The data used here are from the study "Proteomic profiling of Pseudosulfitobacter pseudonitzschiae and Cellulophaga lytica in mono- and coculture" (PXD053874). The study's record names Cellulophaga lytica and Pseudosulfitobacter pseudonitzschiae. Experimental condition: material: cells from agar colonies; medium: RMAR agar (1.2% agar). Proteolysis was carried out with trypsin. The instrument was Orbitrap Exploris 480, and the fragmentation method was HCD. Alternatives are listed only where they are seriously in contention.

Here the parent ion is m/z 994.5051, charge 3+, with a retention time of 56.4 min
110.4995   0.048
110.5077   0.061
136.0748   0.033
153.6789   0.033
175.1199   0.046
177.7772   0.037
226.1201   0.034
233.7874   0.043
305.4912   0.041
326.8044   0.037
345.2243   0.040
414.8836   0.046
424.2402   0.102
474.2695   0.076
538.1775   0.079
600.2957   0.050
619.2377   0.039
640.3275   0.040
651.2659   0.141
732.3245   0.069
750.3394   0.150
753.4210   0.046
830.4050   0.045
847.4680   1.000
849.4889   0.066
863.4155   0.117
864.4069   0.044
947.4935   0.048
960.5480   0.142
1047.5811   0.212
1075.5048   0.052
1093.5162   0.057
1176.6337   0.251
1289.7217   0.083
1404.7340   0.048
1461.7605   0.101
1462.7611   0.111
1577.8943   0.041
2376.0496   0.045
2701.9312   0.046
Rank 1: SGDYDIVITEIGGTVGDIESLPYIEAVR (near certain, 99%)
PTMs: none
Monoisotopic mass: 2980.4917 Da
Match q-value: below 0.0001
Taxon: Cellulophaga lytica
Neutral mass: 2980.493 Da
Labelled peaks:
- y1, 175.12
- y3, 345.22
- y4, 474.27
- y7, 847.47
- y7++, 424.24
- y8, 960.55
- y9, 1047.58
- y10, 1176.63
- y11, 1289.72
- y12, 1404.73
- y13, 1461.76
- b5, 538.18
- b6, 651.27
- b7, 750.34
- b8, 863.42
- b10, 1093.52
- b7-H2O, 732.32
- b10-H2O, 1075.50
- Y immonium, 136.07
- y13 isotope, 1462.76